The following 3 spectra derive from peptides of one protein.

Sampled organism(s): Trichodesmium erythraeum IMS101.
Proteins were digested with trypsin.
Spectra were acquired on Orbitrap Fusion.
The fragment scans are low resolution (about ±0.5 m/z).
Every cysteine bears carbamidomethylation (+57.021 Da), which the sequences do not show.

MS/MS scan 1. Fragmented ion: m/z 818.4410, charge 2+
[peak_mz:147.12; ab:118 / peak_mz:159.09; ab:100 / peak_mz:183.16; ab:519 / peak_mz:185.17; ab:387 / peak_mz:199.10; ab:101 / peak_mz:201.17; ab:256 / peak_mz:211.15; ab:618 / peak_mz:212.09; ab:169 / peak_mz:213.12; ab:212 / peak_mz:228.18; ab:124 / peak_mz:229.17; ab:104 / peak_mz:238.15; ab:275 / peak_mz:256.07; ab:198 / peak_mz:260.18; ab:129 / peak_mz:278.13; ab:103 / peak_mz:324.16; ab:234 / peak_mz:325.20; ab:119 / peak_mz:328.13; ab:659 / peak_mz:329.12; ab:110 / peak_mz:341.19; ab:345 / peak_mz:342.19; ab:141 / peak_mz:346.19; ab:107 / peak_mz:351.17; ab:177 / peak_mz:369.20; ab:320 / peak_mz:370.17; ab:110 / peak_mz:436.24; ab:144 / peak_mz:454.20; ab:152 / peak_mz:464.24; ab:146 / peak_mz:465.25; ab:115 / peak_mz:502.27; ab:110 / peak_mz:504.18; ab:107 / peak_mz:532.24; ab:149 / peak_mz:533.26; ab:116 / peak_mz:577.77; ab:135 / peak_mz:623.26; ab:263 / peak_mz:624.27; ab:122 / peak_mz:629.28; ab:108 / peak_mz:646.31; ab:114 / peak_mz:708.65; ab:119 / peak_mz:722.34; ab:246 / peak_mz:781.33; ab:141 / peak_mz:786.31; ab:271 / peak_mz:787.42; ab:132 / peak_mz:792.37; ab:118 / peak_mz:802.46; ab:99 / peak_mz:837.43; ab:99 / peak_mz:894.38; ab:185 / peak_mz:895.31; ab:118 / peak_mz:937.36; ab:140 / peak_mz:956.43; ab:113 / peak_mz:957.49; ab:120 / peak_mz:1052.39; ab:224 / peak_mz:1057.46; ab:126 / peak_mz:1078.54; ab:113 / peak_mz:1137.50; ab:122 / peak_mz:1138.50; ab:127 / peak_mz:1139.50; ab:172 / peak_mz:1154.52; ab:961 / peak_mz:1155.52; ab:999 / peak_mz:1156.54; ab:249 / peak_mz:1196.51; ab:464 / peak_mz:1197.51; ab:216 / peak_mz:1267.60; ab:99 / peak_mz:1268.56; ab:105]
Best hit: GTPLLPTGLYNYQAK (near certain, 99%)
Peak annotations:
* 147.12 = y1
* 159.09 = b2
* 228.18 = a3
* 238.15 = b3-H2O
* 256.07 = b3
* 328.13 = y3-H2O
* 341.19 = a4
* 346.19 = y3
* 351.17 = b4-H2O
* 369.20 = b4
* 370.17 = b4 M+1
* 454.20 = a5
* 464.24 = b5-H2O
* 577.77 = y10²⁺
* 623.26 = y5
* 624.27 = y5 M+1
* 786.31 = y6
* 787.42 = y6 M+1
* 956.43 = y8
* 1057.46 = y9
* 1137.50 = y10-NH3
* 1154.52 = y10
* 1267.60 = y11

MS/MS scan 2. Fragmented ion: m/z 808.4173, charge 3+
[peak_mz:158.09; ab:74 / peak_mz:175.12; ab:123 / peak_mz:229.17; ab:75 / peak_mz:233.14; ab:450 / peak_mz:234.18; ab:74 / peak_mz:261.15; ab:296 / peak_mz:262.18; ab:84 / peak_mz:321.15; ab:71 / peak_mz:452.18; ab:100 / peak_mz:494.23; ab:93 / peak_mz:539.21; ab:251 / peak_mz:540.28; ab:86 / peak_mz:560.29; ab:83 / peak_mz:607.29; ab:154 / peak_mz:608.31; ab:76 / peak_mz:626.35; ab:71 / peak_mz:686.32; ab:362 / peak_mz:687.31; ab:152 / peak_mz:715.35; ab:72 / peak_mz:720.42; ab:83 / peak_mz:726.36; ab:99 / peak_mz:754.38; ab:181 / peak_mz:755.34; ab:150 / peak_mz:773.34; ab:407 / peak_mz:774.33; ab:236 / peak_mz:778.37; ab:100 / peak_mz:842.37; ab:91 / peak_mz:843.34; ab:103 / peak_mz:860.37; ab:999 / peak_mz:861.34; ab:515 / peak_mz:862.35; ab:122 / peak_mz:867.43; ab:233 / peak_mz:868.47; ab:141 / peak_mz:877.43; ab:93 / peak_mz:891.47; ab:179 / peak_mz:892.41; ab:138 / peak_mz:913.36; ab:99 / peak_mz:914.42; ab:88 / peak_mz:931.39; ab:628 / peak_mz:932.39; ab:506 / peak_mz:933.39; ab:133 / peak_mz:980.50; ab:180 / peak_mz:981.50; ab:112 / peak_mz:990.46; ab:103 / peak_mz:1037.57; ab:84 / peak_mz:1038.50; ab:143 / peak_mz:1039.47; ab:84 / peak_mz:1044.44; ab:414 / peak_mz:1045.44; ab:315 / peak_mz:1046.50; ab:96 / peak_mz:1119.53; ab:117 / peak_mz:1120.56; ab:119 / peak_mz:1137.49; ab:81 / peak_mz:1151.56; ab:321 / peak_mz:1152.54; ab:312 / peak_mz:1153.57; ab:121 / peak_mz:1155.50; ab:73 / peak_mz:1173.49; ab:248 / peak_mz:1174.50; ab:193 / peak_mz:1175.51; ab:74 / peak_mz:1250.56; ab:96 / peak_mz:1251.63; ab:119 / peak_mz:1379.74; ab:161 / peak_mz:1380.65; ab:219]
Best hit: IFLDAGHLLGNVELASSFSNYR (near certain, 99%)
Peak annotations:
* 158.09 = y1-NH3
* 175.12 = y1
* 233.14 = a2
* 261.15 = b2
* 321.15 = y2-NH3
* 452.18 = y3
* 539.21 = y4
* 540.28 = y4 M+1
* 560.29 = b5
* 626.35 = b12²⁺
* 686.32 = y5
* 687.31 = y5 M+1
* 726.36 = a7
* 754.38 = b7
* 773.34 = y6
* 774.33 = y6 M+1
* 842.37 = y7-H2O
* 843.34 = y7-NH3
* 860.37 = y7
* 861.34 = y7 M+1
* 867.43 = b8
* 868.47 = b8 M+1
* 913.36 = y8-H2O
* 931.39 = y8
* 980.50 = b9
* 981.50 = b9 M+1
* 1037.57 = b10
* 1044.44 = y9
* 1045.44 = y9 M+1
* 1151.56 = b11
* 1173.49 = y10
* 1174.50 = y10 M+1
* 1250.56 = b12
* 1379.74 = b13

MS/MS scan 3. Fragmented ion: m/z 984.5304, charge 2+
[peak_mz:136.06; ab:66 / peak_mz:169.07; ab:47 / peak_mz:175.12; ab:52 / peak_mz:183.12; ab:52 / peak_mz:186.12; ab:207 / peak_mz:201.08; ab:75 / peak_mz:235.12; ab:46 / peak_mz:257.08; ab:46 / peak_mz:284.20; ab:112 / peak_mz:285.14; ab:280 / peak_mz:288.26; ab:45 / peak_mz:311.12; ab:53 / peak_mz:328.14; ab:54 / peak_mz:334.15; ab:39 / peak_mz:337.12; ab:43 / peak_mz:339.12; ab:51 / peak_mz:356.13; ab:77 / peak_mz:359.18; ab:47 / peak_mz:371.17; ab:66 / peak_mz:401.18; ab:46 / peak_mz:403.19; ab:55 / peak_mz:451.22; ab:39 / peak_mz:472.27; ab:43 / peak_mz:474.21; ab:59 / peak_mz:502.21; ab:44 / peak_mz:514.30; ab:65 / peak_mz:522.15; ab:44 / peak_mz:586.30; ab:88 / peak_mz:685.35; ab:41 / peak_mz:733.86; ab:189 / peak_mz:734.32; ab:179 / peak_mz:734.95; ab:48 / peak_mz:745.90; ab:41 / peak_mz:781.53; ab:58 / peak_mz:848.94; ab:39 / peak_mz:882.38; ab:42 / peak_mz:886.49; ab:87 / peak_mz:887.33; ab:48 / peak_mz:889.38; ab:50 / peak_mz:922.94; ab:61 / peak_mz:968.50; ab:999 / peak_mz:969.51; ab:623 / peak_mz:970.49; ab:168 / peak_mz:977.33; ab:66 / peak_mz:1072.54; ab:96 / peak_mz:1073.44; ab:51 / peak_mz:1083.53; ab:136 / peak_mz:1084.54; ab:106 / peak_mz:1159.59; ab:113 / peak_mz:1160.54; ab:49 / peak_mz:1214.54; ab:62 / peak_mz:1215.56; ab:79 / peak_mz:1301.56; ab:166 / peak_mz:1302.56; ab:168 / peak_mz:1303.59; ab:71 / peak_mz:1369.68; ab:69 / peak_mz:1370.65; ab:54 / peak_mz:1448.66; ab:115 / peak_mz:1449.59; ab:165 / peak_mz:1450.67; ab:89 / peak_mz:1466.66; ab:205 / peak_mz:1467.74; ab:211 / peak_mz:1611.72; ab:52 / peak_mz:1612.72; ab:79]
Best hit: ISTVTPPISWGQDLQGLR (near certain, 99%)
Peak annotations:
* 175.12 = y1
* 183.12 = b2-H2O
* 201.08 = b2
* 284.20 = b3-H2O
* 285.14 = b3-NH3
* 288.26 = y2
* 328.14 = y3-NH3
* 401.18 = b4
* 474.21 = a5
* 502.21 = b5
* 586.30 = y5
* 685.35 = y12²⁺
* 733.86 = y13²⁺
* 781.53 = a8
* 886.49 = y8
* 887.33 = y8 M+1
* 1072.54 = y9
* 1073.44 = y9 M+1
* 1159.59 = y10
* 1160.54 = y10 M+1
* 1369.68 = y12
* 1370.65 = y12 M+1
* 1448.66 = y13-H2O
* 1466.66 = y13
* 1467.74 = a14

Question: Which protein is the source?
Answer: Nitroreductase domain-containing protein (Tery_4337, Q10WP5).

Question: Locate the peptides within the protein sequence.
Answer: GTPLLPTGLYNYQAK (130-144), IFLDAGHLLGNVELASSFSNYR (198-219), ISTVTPPISWGQDLQGLR (324-341).

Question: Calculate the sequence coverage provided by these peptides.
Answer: A total of 55 of 523 residues (11%).